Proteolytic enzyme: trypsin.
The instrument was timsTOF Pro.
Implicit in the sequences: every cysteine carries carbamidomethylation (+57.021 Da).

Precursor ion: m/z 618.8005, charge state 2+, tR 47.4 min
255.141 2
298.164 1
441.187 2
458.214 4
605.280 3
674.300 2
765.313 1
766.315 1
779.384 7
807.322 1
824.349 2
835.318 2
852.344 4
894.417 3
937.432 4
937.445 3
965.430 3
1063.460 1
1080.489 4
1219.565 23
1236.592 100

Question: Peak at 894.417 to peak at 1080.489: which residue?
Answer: They sit 186.072 apart, and that matches tryptophan (W) (residue mass 186.079).

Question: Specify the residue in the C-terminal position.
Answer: Arginine (R)

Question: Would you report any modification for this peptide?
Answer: No, nothing to report.

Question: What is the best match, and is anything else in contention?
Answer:
- RWDFCSIPR | 0.99

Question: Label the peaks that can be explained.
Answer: 1236.592: precursor | 779.384: y6 | 937.432: a7 | 852.344: b6 | 458.214: b3 | 1080.489: y8 | 894.417: y7 | 965.430: b7 | 605.280: b4 | 835.318: b6-NH3 | 255.141: y2-NH3 | 824.349: a6 | 441.187: b3-NH3 | 1063.460: y8-NH3 | 765.313: b5

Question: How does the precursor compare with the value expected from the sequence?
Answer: Using the theoretical m/z of 618.8008, one obtains an error of -0.4 ppm.

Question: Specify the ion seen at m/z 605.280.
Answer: That's b4 at m/z 605.280, in other words the first 4 residues (RWDF), charge 1+.